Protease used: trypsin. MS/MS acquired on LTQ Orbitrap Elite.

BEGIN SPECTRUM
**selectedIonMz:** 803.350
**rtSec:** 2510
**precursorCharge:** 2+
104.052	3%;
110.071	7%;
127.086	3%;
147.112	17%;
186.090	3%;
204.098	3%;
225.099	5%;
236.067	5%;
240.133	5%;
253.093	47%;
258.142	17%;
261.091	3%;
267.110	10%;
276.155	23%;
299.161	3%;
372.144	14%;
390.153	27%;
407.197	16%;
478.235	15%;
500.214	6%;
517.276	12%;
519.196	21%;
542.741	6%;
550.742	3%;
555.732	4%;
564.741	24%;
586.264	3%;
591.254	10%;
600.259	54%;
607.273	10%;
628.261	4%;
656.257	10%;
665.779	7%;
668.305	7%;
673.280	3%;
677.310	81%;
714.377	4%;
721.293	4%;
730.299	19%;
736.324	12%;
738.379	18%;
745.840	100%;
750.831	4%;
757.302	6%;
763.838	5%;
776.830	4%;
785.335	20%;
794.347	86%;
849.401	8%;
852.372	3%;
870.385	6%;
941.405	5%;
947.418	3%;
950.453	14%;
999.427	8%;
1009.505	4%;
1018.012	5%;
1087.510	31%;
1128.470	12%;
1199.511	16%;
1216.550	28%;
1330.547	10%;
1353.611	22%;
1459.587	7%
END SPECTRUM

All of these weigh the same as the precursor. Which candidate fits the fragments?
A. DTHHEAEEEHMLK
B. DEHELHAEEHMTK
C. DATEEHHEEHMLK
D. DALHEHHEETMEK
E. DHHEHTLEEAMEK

The answer is E.

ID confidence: 99%
Peak annotations: y1 147.11 | y2 276.16 | y3 407.20 | y4 478.24 | y5 607.27 | y6 736.32 | y7 849.40 | y8 950.45 | y9 1087.51 | y10 1216.55 | y11 1353.61 | y11(2+) 677.31 | y12(2+) 745.84 | b2 253.09 | b3 390.15 | b4 519.20 | b5 656.26 | b6 757.30 | b7 870.39 | b8 999.43 | b8(2+) 500.21 | b9 1128.47 | b9(2+) 564.74 | b10 1199.51 | b10(2+) 600.26 | b11 1330.55 | b11(2+) 665.78 | b12 1459.59 | b12(2+) 730.30 | y2-18 258.14 | y11-18(2+) 668.31 | b3-18 372.14 | b7-18 852.37 | b9-18(2+) 555.73 | b10-18(2+) 591.25 | b12-18(2+) 721.29 | a2 225.10 | a5 628.26 | p-18(2+) 794.35 | internal ME 261.09 | internal HE 267.11 | imm(M) 104.05 | imm(H) 110.07